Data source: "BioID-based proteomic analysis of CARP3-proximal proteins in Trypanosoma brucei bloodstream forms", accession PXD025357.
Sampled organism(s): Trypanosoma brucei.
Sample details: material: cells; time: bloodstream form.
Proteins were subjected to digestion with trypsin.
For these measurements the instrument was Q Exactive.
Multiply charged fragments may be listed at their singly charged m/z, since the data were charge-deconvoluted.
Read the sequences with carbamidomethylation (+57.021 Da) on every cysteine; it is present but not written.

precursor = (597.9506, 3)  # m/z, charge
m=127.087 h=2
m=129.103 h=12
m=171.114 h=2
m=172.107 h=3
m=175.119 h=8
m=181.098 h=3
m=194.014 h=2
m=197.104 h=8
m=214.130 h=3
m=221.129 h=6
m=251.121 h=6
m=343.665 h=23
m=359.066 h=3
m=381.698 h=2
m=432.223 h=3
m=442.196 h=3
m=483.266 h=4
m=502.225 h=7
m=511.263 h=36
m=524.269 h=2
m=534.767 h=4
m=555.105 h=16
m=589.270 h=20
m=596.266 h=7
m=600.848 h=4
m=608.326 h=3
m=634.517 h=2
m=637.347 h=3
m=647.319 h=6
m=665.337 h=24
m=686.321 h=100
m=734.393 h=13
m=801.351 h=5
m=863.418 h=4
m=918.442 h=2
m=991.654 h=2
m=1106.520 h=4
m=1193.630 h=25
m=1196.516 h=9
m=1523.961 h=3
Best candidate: GRPAEPGPTQDPGNNER, probability 99%
Mass error: +0.2 ppm | Intensity explained: 64% | Bonds covered: 9 of 16 | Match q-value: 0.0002 | From protein: Sec16 Sec23-binding domain-containing protein (Tb03.28C22.610, Q57WC1) | Taxon: Trypanosoma brucei | Precursor neutral mass: 1790.830 Da
Peak identities:
m=127.087 h=2 (none)
m=129.103 h=12 (none)
m=171.114 h=2 (none)
m=172.107 h=3 (none)
m=175.119 h=8 (y1)
m=181.098 h=3 (none)
m=194.014 h=2 (none)
m=197.104 h=8 (b2-NH3)
m=214.130 h=3 (b2)
m=221.129 h=6 (none)
m=251.121 h=6 (none)
m=343.665 h=23 (y6^2+)
m=359.066 h=3 (none)
m=381.698 h=2 (b8^2+)
m=432.223 h=3 (b9^2+)
m=442.196 h=3 (int. PTQD)
m=483.266 h=4 (a5)
m=502.225 h=7 (none)
m=511.263 h=36 (b5)
m=524.269 h=2 (none)
m=534.767 h=4 (none)
m=555.105 h=16 (none)
m=589.270 h=20 (y5)
m=596.266 h=7 (int. PGPTQD)
m=600.848 h=4 (none)
m=608.326 h=3 (none)
m=634.517 h=2 (none)
m=637.347 h=3 (none)
m=647.319 h=6 (none)
m=665.337 h=24 (b7)
m=686.321 h=100 (y6)
m=734.393 h=13 (none)
m=801.351 h=5 (y7)
m=863.418 h=4 (none)
m=918.442 h=2 (none)
m=991.654 h=2 (none)
m=1106.520 h=4 (b11)
m=1193.630 h=25 (none)
m=1196.516 h=9 (none)
m=1523.961 h=3 (none)